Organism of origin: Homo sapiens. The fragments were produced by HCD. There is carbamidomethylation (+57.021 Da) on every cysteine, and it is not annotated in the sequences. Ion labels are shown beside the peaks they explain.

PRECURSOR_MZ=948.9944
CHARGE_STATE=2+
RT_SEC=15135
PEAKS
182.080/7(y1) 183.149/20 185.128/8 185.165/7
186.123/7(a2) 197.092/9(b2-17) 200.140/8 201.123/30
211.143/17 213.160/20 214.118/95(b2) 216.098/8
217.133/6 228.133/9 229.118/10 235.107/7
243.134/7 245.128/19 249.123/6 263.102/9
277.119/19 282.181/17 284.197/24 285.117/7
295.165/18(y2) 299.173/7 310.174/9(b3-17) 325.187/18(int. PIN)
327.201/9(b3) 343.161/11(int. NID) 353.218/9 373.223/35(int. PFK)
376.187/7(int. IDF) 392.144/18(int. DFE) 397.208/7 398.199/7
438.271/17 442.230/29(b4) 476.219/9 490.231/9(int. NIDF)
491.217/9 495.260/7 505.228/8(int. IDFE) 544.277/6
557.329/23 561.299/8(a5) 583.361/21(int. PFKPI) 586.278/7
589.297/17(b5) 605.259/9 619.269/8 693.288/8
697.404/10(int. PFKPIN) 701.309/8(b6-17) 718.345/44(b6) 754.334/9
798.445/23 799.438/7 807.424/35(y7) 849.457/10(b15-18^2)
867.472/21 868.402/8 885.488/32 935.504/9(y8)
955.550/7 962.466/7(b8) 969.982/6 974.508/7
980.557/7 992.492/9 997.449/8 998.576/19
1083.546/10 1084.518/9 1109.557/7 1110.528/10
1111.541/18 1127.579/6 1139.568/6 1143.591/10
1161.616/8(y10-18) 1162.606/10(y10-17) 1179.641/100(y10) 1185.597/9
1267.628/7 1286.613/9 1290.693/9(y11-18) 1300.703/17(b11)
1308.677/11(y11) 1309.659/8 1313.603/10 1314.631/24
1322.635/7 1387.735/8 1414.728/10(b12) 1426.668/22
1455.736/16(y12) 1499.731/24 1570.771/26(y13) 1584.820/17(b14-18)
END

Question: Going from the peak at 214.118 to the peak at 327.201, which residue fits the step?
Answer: A residue mass of 113.084, that of leucine or isoleucine (L/I), matches the observed gap of 113.083.

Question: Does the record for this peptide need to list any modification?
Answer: Negative.

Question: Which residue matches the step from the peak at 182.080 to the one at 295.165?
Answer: The separation is 113.085, consistent with leucine or isoleucine (L/I) at residue mass 113.084.

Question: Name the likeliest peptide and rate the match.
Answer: VNIDFEPFKPINTSLY (confidence 99%)

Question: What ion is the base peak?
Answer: Peak at m/z 1179.641, assigned y10: the last 10 residues (PFKPINTSLY), charge 1+.

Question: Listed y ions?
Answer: y1, y2, y7, y8, y10, y11, y12 and y13.

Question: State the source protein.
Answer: Eukaryotic peptide chain release factor subunit 1 (ETF1, P62495), residues 110 to 125.